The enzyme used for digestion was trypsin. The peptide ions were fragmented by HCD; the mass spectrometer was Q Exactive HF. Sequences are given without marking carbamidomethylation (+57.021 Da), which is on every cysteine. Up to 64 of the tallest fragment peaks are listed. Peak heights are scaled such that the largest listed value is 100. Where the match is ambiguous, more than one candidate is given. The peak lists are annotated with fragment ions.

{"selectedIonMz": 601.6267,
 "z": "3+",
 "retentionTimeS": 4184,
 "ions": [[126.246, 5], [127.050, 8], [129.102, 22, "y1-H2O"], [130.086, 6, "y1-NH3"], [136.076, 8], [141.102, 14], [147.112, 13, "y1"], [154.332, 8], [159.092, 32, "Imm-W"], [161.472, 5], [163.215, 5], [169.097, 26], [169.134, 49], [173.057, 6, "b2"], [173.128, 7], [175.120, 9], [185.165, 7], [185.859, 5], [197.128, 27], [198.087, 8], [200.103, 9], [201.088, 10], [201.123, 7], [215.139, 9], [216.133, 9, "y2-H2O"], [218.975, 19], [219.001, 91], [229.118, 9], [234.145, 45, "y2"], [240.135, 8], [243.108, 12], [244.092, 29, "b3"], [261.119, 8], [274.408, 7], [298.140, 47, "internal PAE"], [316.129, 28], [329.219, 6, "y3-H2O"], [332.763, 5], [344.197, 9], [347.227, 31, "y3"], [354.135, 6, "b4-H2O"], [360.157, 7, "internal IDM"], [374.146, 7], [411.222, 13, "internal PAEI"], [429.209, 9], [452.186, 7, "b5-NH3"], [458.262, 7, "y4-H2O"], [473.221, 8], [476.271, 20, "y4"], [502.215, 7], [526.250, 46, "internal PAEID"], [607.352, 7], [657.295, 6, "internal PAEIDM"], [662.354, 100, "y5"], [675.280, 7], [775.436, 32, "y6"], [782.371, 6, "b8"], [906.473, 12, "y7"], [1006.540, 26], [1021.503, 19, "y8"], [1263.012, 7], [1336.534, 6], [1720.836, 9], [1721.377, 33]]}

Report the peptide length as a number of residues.
16 amino acid residues.

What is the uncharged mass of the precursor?
1801.858 Da, calculated as (m/z − 1.00728) × 3.

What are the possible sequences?
- GDAQPAEIDMLWEISK | 99%

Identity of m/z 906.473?
m/z 906.473 is assigned as y7, that is, the last 7 residues (MLWEISK), charge 1+.

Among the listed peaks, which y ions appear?
y1, y2, y3, y4, y5, y6, y7 and y8.

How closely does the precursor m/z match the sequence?
From the calculated m/z, 601.6258, an error of +1.5 ppm follows.